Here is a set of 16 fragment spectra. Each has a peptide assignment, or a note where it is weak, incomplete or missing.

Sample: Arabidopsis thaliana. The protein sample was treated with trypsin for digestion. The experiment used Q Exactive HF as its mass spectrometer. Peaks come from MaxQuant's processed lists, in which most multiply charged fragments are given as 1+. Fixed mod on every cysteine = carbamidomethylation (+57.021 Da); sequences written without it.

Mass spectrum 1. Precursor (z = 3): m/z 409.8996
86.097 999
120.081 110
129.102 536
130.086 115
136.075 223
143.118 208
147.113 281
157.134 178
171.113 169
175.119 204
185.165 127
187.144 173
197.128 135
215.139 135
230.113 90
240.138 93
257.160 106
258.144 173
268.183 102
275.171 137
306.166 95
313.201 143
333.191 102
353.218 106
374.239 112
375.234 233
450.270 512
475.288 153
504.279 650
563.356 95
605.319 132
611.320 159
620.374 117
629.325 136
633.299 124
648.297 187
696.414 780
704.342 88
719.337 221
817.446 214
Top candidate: (fo)-RKPSGGIESLR
Reliability: 0.55
Next best: RKPS(fo)GGIESLR 0.15; RK(fo)PSGGIESLR 0.10
Peak annotations for the leading candidate:
86.097 999 L/I immonium
120.081 110 ?
129.102 536 ?
130.086 115 ?
136.075 223 ?
143.118 208 ?
147.113 281 ?
157.134 178 ?
171.113 169 ?
175.119 204 y1
185.165 127 ?
187.144 173 ?
197.128 135 ?
215.139 135 ?
230.113 90 ?
240.138 93 b4-H2O(2+)
257.160 106 ?
258.144 173 ?
268.183 102 ?
275.171 137 ?
306.166 95 b6(2+)
313.201 143 b2
333.191 102 ?
353.218 106 ?
374.239 112 ?
375.234 233 y3
450.270 512 ?
475.288 153 ?
504.279 650 y4
563.356 95 ?
605.319 132 ?
611.320 159 b6
620.374 117 ?
629.325 136 ?
633.299 124 ?
648.297 187 ?
696.414 780 ?
704.342 88 ?
719.337 221 ?
817.446 214 ?

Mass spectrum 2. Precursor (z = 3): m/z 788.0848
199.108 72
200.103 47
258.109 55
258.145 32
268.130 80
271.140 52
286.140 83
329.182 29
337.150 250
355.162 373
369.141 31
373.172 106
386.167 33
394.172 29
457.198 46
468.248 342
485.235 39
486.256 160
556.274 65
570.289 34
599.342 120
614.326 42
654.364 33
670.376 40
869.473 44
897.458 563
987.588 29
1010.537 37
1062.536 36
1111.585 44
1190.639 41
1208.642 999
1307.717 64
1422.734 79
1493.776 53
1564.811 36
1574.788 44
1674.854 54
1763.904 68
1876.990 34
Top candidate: (fo)-IGSSLIAQAADVPTLPWSGSHVK
Reliability: 0.90
Stretches of unproven order: I1-G2, P16-W17, S18-K23
Peak annotations:
199.108 72 b2
200.103 47 internal AQ
258.109 55 internal AAD
258.145 32 a3
268.130 80 b3-H2O
271.140 52 internal AQA
286.140 83 b3
329.182 29 ?
337.150 250 ?
355.162 373 b4-H2O
369.141 31 ?
373.172 106 b4
386.167 33 internal QAAD
394.172 29 ?
457.198 46 ?
468.248 342 b5-H2O
485.235 39 ?
486.256 160 b5
556.274 65 ?
570.289 34 ?
599.342 120 b6
614.326 42 y6
654.364 33 y12(2+)
670.376 40 b7
869.473 44 b9
897.458 563 y8
987.588 29 ?
1010.537 37 y9
1062.536 36 ?
1111.585 44 y10
1190.639 41 y11-H2O
1208.642 999 y11
1307.717 64 y12
1422.734 79 y13
1493.776 53 y14
1564.811 36 y15
1574.788 44 ?
1674.854 54 y16-H2O
1763.904 68 y17
1876.990 34 y18

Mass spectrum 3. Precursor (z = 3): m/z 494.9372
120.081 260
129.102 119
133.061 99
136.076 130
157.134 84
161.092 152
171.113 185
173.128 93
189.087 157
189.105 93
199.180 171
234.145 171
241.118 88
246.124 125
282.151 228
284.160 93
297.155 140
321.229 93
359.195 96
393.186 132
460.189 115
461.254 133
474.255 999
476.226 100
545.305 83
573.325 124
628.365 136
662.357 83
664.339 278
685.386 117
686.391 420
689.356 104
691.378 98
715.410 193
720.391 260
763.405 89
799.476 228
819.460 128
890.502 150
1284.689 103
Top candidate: TPASHVAVFVPE(me)SK
Reliability: 0.90
Stretches of unproven order: A3-V6, S13-K14
Peak annotations:
120.081 260 F immonium
129.102 119 y1-H2O
133.061 99 ?
136.076 130 ?
157.134 84 ?
161.092 152 ?
171.113 185 a2
173.128 93 ?
189.087 157 ?
189.105 93 y3(2+)
199.180 171 ?
234.145 171 y2
241.118 88 internal PE(me)
246.124 125 ?
282.151 228 ?
284.160 93 ?
297.155 140 b6(2+)
321.229 93 ?
359.195 96 y3-H2O
393.186 132 internal PASH
460.189 115 ?
461.254 133 y13(3+)
474.255 999 y4
476.226 100 b5-H2O
545.305 83 ?
573.325 124 y5
628.365 136 ?
662.357 83 ?
664.339 278 b7
685.386 117 ?
686.391 420 ?
689.356 104 ?
691.378 98 y13(2+)
715.410 193 ?
720.391 260 y6
763.405 89 b8
799.476 228 ?
819.460 128 y7
890.502 150 y8
1284.689 103 y12

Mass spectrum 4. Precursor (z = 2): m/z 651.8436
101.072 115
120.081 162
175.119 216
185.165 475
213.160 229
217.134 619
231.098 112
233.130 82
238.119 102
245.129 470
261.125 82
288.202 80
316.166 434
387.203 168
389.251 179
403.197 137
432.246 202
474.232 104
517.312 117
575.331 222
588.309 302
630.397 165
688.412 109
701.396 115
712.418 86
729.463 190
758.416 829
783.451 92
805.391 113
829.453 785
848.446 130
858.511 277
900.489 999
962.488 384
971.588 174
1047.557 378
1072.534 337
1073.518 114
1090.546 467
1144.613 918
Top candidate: ASPFAAGLS(fo)LANR
Reliability: 0.85
Stretches of unproven order: A1-S2, S9-N12
Peak annotations:
101.072 115 ?
120.081 162 F immonium
175.119 216 y1
185.165 475 ?
213.160 229 ?
217.134 619 internal PF-CO
231.098 112 ?
233.130 82 ?
238.119 102 b3-H2O
245.129 470 internal PF
261.125 82 ?
288.202 80 ?
316.166 434 internal PFA
387.203 168 internal PFAA
389.251 179 ?
403.197 137 b4
432.246 202 ?
474.232 104 b5
517.312 117 ?
575.331 222 ?
588.309 302 y5
630.397 165 ?
688.412 109 ?
701.396 115 y6
712.418 86 ?
729.463 190 ?
758.416 829 y7
783.451 92 ?
805.391 113 ?
829.453 785 y8
848.446 130 ?
858.511 277 ?
900.489 999 y9
962.488 384 ?
971.588 174 ?
1047.557 378 y10
1072.534 337 ?
1073.518 114 ?
1090.546 467 ?
1144.613 918 y11

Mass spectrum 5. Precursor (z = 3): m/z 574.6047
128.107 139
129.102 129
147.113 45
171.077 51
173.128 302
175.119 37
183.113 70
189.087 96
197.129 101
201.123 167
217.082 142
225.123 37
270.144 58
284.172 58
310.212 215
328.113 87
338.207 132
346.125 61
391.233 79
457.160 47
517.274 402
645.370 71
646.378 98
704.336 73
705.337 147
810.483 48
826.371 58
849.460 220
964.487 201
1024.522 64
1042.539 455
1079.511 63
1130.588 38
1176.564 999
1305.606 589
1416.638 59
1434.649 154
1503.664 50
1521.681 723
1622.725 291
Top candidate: no peptide assigned

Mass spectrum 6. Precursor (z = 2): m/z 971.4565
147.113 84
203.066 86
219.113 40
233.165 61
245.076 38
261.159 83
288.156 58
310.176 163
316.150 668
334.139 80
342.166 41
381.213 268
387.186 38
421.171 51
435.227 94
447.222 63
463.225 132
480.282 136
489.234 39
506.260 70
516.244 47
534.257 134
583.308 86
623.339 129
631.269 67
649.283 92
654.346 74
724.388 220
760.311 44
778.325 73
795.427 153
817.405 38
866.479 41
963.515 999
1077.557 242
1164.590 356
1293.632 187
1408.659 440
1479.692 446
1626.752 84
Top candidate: SDLFADESNPAATE(me)VAYK
Reliability: 0.90
Stretches of unproven order: S1-D2, P10-A11
Peak annotations:
147.113 84 y1
203.066 86 b2
219.113 40 internal FA
233.165 61 internal LF-CO
245.076 38 internal DE
261.159 83 internal LF
288.156 58 a3
310.176 163 y2
316.150 668 b3
334.139 80 internal FAD
342.166 41 ?
381.213 268 y3
387.186 38 internal AATE(me)
421.171 51 ?
435.227 94 ?
447.222 63 internal DLFA
463.225 132 ?
480.282 136 y4
489.234 39 ?
506.260 70 a5
516.244 47 b5-H2O
534.257 134 b5
583.308 86 internal PAATE(me)V
623.339 129 y5
631.269 67 b6-H2O
649.283 92 b6
654.346 74 ?
724.388 220 y6
760.311 44 b7-H2O
778.325 73 b7
795.427 153 y7
817.405 38 ?
866.479 41 ?
963.515 999 y9
1077.557 242 y10
1164.590 356 y11
1293.632 187 y12
1408.659 440 y13
1479.692 446 y14
1626.752 84 y15

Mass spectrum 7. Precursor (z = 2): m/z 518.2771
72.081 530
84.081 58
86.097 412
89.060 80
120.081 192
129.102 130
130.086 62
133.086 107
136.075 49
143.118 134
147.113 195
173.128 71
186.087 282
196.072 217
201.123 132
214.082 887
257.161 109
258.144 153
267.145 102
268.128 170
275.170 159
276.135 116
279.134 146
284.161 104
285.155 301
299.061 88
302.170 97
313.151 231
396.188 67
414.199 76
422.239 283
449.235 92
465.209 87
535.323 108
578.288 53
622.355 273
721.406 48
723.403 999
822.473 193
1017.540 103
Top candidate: (fo)-NAVTSIFQK
Reliability: 0.90
Stretches of unproven order: N1-A2
Peak annotations:
72.081 530 V immonium
84.081 58 K-NH3 immonium
86.097 412 L/I immonium
89.060 80 ?
120.081 192 F immonium
129.102 130 y1-H2O
130.086 62 y1-NH3
133.086 107 ?
136.075 49 ?
143.118 134 ?
147.113 195 y1
173.128 71 internal VT-CO
186.087 282 a2
196.072 217 b2-H2O
201.123 132 internal VT
214.082 887 b2
257.161 109 y2-H2O
258.144 153 y2-NH3
267.145 102 ?
268.128 170 ?
275.170 159 y2
276.135 116 internal FQ
279.134 146 ?
284.161 104 internal TSI-H2O
285.155 301 a3
299.061 88 ?
302.170 97 internal TSI
313.151 231 b3
396.188 67 b4-H2O
414.199 76 b4
422.239 283 y3
449.235 92 ?
465.209 87 ?
535.323 108 y4
578.288 53 ?
622.355 273 y5
721.406 48 ?
723.403 999 y6
822.473 193 y7
1017.540 103 ?

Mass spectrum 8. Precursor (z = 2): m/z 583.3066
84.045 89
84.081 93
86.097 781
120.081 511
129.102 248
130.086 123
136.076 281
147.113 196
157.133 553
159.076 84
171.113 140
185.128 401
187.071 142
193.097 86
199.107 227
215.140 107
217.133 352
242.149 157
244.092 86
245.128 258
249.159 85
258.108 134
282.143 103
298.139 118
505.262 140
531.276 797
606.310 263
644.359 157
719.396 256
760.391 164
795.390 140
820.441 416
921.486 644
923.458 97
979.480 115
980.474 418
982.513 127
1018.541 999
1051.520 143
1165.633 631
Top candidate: FPTTLTSE(me)QK
Reliability: 0.85
Stretches of unproven order: S7-Q9
Peak annotations:
84.045 89 Q-NH3 immonium
84.081 93 K-NH3 immonium
86.097 781 L/I immonium
120.081 511 F immonium
129.102 248 y1-H2O
130.086 123 y1-NH3
136.076 281 ?
147.113 196 y1
157.133 553 ?
159.076 84 ?
171.113 140 internal PT-CO
185.128 401 ?
187.071 142 ?
193.097 86 ?
199.107 227 internal PT
215.140 107 internal TL
217.133 352 a2
242.149 157 ?
244.092 86 ?
245.128 258 b2
249.159 85 ?
258.108 134 ?
282.143 103 ?
298.139 118 ?
505.262 140 y4
531.276 797 ?
606.310 263 y5
644.359 157 ?
719.396 256 y6
760.391 164 ?
795.390 140 ?
820.441 416 y7
921.486 644 y8
923.458 97 ?
979.480 115 ?
980.474 418 ?
982.513 127 ?
1018.541 999 y9
1051.520 143 ?
1165.633 631 ?

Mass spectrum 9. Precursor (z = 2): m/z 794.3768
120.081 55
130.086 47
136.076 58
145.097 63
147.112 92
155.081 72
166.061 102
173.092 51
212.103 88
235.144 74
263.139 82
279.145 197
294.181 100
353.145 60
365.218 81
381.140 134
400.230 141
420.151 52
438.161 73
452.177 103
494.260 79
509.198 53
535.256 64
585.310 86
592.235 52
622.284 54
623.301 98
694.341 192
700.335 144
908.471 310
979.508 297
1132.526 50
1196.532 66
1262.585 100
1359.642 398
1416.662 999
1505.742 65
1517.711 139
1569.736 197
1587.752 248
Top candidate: (fo)-HLLSM(ox)QEAVCIDK
Reliability: 0.40
Peak annotations:
120.081 55 ?
130.086 47 y1-NH3
136.076 58 ?
145.097 63 ?
147.112 92 y1
155.081 72 ?
166.061 102 b1
173.092 51 ?
212.103 88 ?
235.144 74 ?
263.139 82 ?
279.145 197 b2
294.181 100 ?
353.145 60 ?
365.218 81 ?
381.140 134 ?
400.230 141 ?
420.151 52 ?
438.161 73 ?
452.177 103 ?
494.260 79 ?
509.198 53 ?
535.256 64 y4
585.310 86 ?
592.235 52 ?
622.284 54 ?
623.301 98 ?
694.341 192 ?
700.335 144 ?
908.471 310 ?
979.508 297 ?
1132.526 50 y10-CH4SO
1196.532 66 y10
1262.585 100 ?
1359.642 398 ?
1416.662 999 ?
1505.742 65 ?
1517.711 139 ?
1569.736 197 ?
1587.752 248 precursor

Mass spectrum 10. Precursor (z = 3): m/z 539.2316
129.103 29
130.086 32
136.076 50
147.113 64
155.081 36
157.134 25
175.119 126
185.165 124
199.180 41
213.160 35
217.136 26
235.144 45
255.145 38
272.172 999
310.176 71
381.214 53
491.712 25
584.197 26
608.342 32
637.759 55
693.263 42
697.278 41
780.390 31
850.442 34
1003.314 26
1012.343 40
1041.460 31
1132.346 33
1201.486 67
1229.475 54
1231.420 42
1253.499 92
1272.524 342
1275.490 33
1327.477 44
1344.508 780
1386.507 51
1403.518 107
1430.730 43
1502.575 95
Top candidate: IVEYVPENSCDPR and a potassium ion in place of a proton (+37.956 Da), position not fixed by the fragments
Reliability: 0.90
Peak annotations:
129.103 29 ?
130.086 32 ?
136.076 50 Y immonium
147.113 64 ?
155.081 36 ?
157.134 25 ?
175.119 126 y1
185.165 124 a2
199.180 41 ?
213.160 35 b2
217.136 26 ?
235.144 45 ?
255.145 38 y2-NH3
272.172 999 y2
310.176 71 ?
381.214 53 ?
491.712 25 ?
584.197 26 ?
608.342 32 ?
637.759 55 y10(2+)
693.263 42 y11-H2O(2+)
697.278 41 ?
780.390 31 ?
850.442 34 ?
1003.314 26 ?
1012.343 40 y8
1041.460 31 ?
1132.346 33 ?
1201.486 67 a10
1229.475 54 b10
1231.420 42 ?
1253.499 92 ?
1272.524 342 ?
1275.490 33 ?
1327.477 44 b11-NH3
1344.508 780 b11
1386.507 51 y11-NH3
1403.518 107 y11
1430.730 43 ?
1502.575 95 y12

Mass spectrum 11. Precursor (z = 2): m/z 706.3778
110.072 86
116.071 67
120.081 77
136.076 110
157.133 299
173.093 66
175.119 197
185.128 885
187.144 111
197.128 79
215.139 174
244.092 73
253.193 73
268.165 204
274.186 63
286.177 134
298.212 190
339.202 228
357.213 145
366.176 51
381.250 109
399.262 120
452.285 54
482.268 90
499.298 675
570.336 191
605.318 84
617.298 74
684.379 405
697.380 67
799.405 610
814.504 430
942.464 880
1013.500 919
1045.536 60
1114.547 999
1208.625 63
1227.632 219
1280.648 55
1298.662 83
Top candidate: IALTAE(me)DNAPQVR
Reliability: 0.90
Stretches of unproven order: P10-Q11
Peak annotations:
110.072 86 ?
116.071 67 ?
120.081 77 ?
136.076 110 ?
157.133 299 a2
173.093 66 internal TA
175.119 197 y1
185.128 885 b2
187.144 111 internal LT-CO
197.128 79 internal LT-H2O
215.139 174 internal LT
244.092 73 ?
253.193 73 ?
268.165 204 internal ALT-H2O
274.186 63 y2
286.177 134 internal ALT
298.212 190 b3
339.202 228 ?
357.213 145 internal ALTA
366.176 51 ?
381.250 109 b4-H2O
399.262 120 b4
452.285 54 b5-H2O
482.268 90 y4-NH3
499.298 675 y4
570.336 191 y5
605.318 84 y11-H2O(2+)
617.298 74 ?
684.379 405 y6
697.380 67 precursor-H2O(2+)
799.405 610 y7
814.504 430 ?
942.464 880 y8
1013.500 919 y9
1045.536 60 ?
1114.547 999 y10
1208.625 63 ?
1227.632 219 y11
1280.648 55 y12-H2O
1298.662 83 y12

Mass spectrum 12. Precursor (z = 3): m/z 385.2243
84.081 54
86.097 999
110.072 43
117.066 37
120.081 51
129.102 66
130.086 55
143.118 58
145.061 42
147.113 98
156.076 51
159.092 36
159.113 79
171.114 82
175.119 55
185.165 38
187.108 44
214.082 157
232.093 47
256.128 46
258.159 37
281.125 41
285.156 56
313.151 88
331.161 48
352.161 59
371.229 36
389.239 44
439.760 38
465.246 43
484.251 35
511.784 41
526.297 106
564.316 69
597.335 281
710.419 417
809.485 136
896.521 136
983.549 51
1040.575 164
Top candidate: IGSSVIAHE(me)VK
Reliability: 0.90
Stretches of unproven order: E9-V10
Peak annotations:
84.081 54 K-NH3 immonium
86.097 999 L/I immonium
110.072 43 H immonium
117.066 37 internal GS-CO
120.081 51 ?
129.102 66 y1-H2O
130.086 55 y1-NH3
143.118 58 a2
145.061 42 internal GS
147.113 98 y1
156.076 51 ?
159.092 36 ?
159.113 79 internal SV-CO
171.114 82 b2
175.119 55 ?
185.165 38 ?
187.108 44 internal SV
214.082 157 internal GSS-H2O
232.093 47 internal GSS
256.128 46 ?
258.159 37 ?
281.125 41 internal HE(me)
285.156 56 ?
313.151 88 ?
331.161 48 internal GSSV
352.161 59 internal AHE(me)
371.229 36 y3-H2O
389.239 44 y3
439.760 38 y8-H2O(2+)
465.246 43 internal IAHE(me)
484.251 35 ?
511.784 41 y10-H2O(2+)
526.297 106 y4
564.316 69 ?
597.335 281 y5
710.419 417 y6
809.485 136 y7
896.521 136 y8
983.549 51 y9
1040.575 164 y10

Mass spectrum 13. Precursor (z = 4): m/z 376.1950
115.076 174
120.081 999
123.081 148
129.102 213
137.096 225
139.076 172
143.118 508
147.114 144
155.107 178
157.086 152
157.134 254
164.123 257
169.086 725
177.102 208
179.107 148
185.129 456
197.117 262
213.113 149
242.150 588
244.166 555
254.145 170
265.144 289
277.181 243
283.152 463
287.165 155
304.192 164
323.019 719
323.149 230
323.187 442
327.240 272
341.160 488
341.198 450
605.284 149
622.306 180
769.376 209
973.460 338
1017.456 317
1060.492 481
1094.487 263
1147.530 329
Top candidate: LAGISSGFFDLQPK, carrying a sodium ion in place of a proton (+21.982 Da) at an undetermined site
Reliability: 0.90
From protein: Phenylalanine ammonia-lyase 1 (PAL1, P35510)
Protein's organism: Arabidopsis thaliana
Peak annotations:
115.076 174 ?
120.081 999 F immonium
123.081 148 ?
129.102 213 y1-H2O
137.096 225 ?
139.076 172 ?
143.118 508 ?
147.114 144 y1
155.107 178 ?
157.086 152 ?
157.134 254 a2
164.123 257 ?
169.086 725 ?
177.102 208 ?
179.107 148 ?
185.129 456 b2
197.117 262 ?
213.113 149 ?
242.150 588 b3
244.166 555 y2
254.145 170 ?
265.144 289 ?
277.181 243 ?
283.152 463 ?
287.165 155 ?
304.192 164 ?
323.019 719 ?
323.149 230 ?
323.187 442 ?
327.240 272 ?
341.160 488 ?
341.198 450 ?
605.284 149 y5-NH3
622.306 180 y5
769.376 209 y6
973.460 338 y8
1017.456 317 b10
1060.492 481 y9
1094.487 263 ?
1147.530 329 y10

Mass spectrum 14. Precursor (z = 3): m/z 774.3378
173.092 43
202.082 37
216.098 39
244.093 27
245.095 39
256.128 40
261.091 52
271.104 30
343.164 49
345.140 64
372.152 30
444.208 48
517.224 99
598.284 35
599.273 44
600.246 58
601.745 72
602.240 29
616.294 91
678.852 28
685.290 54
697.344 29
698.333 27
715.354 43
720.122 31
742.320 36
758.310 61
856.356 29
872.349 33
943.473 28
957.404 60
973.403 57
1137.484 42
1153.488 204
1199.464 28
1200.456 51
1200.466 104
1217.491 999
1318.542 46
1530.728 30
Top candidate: ATTNEVVSNSTPM(diox)TNGGYM(ox)NGK
Reliability: 0.35
Peak annotations:
173.092 43 b2
202.082 37 internal SN
216.098 39 internal TN
244.093 27 internal NE
245.095 39 ?
256.128 40 b3-H2O
261.091 52 internal PM(diox)
271.104 30 ?
343.164 49 ?
345.140 64 internal TNE
372.152 30 ?
444.208 48 internal TNEV
517.224 99 b5
598.284 35 b6-H2O
599.273 44 b6-NH3
600.246 58 y11-H2O(2+)
601.745 72 ?
602.240 29 ?
616.294 91 b6
678.852 28 ?
685.290 54 y6
697.344 29 b7-H2O
698.333 27 b7-NH3
715.354 43 b7
720.122 31 ?
742.320 36 y7
758.310 61 ?
856.356 29 y8
872.349 33 ?
943.473 28 ?
957.404 60 y9
973.403 57 ?
1137.484 42 ?
1153.488 204 y11-CH4SO
1199.464 28 y11-H2O
1200.456 51 ?
1200.466 104 y11-NH3
1217.491 999 y11
1318.542 46 y12
1530.728 30 ?

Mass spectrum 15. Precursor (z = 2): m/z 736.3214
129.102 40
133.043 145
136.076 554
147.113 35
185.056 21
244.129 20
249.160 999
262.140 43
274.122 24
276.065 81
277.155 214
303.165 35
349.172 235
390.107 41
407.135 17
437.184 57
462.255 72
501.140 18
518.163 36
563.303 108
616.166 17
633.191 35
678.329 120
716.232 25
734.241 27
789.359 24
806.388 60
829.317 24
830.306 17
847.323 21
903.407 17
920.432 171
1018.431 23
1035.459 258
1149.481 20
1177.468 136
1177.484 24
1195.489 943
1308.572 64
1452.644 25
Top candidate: YICDNQDTISS(fo)K
Reliability: 0.90
From protein: Albumin (ALB, P02769)
Protein's organism: Bos taurus
Stretches of unproven order: none
Peak annotations:
129.102 40 y1-H2O
133.043 145 C(cam) immonium
136.076 554 Y immonium
147.113 35 y1
185.056 21 ?
244.129 20 y2-H2O
249.160 999 a2
262.140 43 y2
274.122 24 internal IC
276.065 81 internal CD
277.155 214 b2
303.165 35 ?
349.172 235 y3
390.107 41 internal CDN
407.135 17 ?
437.184 57 b3
462.255 72 y4
501.140 18 ?
518.163 36 internal CDNQ
563.303 108 y5
616.166 17 ?
633.191 35 ?
678.329 120 y6
716.232 25 ?
734.241 27 ?
789.359 24 y7-NH3
806.388 60 y7
829.317 24 ?
830.306 17 ?
847.323 21 ?
903.407 17 y8-NH3
920.432 171 y8
1018.431 23 y9-NH3
1035.459 258 y9
1149.481 20 ?
1177.468 136 ?
1177.484 24 y10-H2O
1195.489 943 y10
1308.572 64 y11
1452.644 25 ?

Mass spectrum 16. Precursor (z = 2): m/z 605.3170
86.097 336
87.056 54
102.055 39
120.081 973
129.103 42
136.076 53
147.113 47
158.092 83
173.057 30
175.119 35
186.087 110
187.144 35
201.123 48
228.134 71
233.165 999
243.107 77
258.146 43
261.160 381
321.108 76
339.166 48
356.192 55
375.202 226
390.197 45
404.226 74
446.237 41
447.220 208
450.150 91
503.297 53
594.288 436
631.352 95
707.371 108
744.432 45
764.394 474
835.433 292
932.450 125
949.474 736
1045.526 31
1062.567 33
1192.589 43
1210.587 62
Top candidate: FLNAGIFGNT(fo)K
Reliability: 0.90
Stretches of unproven order: N9-T10
Peak annotations:
86.097 336 L/I immonium
87.056 54 N immonium
102.055 39 ?
120.081 973 F immonium
129.103 42 y1-H2O
136.076 53 ?
147.113 47 y1
158.092 83 internal NA-CO
173.057 30 ?
175.119 35 ?
186.087 110 internal NA
187.144 35 ?
201.123 48 ?
228.134 71 internal LN
233.165 999 a2
243.107 77 internal NAG
258.146 43 y2-H2O
261.160 381 b2
321.108 76 ?
339.166 48 ?
356.192 55 internal LNAG
375.202 226 b3
390.197 45 y3
404.226 74 ?
446.237 41 b4
447.220 208 y4
450.150 91 ?
503.297 53 ?
594.288 436 y5
631.352 95 ?
707.371 108 y6
744.432 45 ?
764.394 474 y7
835.433 292 y8
932.450 125 y9-NH3
949.474 736 y9
1045.526 31 ?
1062.567 33 y10
1192.589 43 ?
1210.587 62 ?